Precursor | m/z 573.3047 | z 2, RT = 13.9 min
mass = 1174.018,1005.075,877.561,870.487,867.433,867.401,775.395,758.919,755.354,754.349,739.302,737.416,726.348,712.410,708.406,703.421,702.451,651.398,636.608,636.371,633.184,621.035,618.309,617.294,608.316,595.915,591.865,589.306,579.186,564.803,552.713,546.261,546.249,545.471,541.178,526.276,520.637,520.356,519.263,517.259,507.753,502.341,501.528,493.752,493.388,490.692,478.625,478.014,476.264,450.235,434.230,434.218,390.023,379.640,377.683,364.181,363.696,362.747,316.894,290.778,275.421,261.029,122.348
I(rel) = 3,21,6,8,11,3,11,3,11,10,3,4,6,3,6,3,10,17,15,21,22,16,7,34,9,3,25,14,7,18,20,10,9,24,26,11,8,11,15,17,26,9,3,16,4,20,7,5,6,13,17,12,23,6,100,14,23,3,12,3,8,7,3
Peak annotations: 737.42 (y6), 546.25 (b4), 617.29 (b5), 754.35 (b6), 377.68 (b6 2+), 867.43 (b7), 434.22 (b7 2+), 507.75 (b8 2+)
Candidates:
1) RDHHAHLFL (prob. 98%)
Mods: none; Formula: C52H76N18O12; Calculated mass: 1144.5890 Da; Error: +5.1 ppm; Bonds covered: 6 of 8; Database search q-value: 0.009; From protein: 4-aminobutyrate aminotransferase, mitochondrial (Abat, P61922); Protein positions: 481-489; Taxon: Mus musculus; Observed mass: 1144.595 Da

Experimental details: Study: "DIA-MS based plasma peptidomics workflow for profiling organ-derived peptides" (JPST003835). Derived from Mus musculus. Sample conditions: material: liver; extract: endogenous peptide extract. The peptides were analyzed without enzymatic digestion. Instrument = timsTOF HT.